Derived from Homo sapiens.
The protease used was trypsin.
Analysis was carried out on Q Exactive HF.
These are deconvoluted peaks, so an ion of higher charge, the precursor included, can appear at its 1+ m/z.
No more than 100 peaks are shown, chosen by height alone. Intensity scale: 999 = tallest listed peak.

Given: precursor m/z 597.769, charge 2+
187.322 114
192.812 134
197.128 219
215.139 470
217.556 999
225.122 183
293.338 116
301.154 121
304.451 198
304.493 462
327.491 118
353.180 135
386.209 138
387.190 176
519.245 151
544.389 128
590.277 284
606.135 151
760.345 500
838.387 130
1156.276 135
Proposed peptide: LTQDMSQDEK, 60%
Neutral mass: 1193.523 Da
Assigned peaks: {"197.128": "b2-H2O+", "215.139": "b2+", "519.245": "y4+"}